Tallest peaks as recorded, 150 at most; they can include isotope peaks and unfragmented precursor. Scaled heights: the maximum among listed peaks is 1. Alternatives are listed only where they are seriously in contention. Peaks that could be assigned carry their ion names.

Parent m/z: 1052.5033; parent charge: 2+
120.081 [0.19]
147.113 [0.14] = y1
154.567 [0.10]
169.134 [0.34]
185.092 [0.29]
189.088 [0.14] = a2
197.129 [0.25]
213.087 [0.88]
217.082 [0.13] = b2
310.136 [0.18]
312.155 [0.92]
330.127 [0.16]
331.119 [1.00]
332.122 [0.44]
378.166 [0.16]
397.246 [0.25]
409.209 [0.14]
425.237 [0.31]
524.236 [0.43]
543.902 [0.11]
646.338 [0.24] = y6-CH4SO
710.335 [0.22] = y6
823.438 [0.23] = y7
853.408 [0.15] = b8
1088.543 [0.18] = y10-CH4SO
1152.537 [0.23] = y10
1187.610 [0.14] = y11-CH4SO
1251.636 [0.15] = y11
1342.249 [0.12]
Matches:
- DTPDPVDIVDDVLSTM[+15.9949]IDK (85%)
- none of these (15%)
Elemental formula: C89H146N20O36S
Mass error: -0.4 ppm
Share of listed intensity explained: 24%
Bonds covered: 6 of 18
Measured neutral mass: 2102.992 Da
Specificity: one end was not made by the enzyme
Order not fixed by the main ion series: D1-T2, P3-I8, D10-V12, S14-D18

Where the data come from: The sample: material: conidial surface peptides (trypsin shaving); medium: potato dextrose agar. The proteins were cleaved with trypsin. Analysis was carried out on Q Exactive HF.